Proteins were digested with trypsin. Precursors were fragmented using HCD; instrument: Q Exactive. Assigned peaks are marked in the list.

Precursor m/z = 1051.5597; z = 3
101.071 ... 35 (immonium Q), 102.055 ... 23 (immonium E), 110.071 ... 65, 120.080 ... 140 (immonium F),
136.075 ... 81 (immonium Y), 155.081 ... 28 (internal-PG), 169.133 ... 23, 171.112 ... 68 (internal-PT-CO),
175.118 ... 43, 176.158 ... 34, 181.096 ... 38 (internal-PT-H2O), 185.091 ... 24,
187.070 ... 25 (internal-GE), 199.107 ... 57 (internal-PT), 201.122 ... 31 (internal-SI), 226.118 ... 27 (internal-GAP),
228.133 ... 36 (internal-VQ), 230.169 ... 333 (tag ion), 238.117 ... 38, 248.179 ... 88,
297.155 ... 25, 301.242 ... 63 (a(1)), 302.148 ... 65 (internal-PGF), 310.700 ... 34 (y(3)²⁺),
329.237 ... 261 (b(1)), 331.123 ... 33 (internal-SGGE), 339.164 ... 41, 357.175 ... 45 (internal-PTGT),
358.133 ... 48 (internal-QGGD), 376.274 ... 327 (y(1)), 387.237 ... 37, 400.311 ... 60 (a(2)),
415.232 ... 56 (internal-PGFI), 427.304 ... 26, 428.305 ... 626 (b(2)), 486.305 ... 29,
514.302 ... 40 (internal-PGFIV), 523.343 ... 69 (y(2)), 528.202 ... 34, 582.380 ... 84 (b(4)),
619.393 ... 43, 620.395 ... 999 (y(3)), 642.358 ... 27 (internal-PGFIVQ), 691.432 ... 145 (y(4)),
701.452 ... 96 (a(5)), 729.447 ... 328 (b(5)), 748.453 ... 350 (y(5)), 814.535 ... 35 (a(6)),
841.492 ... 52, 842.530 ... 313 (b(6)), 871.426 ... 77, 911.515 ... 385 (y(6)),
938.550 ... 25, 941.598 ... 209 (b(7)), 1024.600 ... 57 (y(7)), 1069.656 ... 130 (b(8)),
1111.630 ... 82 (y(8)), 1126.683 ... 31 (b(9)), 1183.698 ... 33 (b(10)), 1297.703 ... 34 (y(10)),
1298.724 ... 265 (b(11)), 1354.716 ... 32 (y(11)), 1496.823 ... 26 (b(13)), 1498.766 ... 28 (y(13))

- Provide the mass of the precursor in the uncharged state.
  Applying (m/z − 1.00728) × 3 yields 3151.657 Da.

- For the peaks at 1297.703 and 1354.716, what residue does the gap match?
  They sit 57.013 apart, and that matches glycine (G) (residue mass 57.021).

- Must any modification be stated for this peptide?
  Yes. On the peptide: a TMT 6/10/11-plex tag on the N-terminus and a TMT 6/10/11-plex tag on K28.

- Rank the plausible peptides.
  {"[TMT6plex]-VVPGFIVQGGDPTGTGSGGESIYGAPFK[TMT6plex]": "99%"}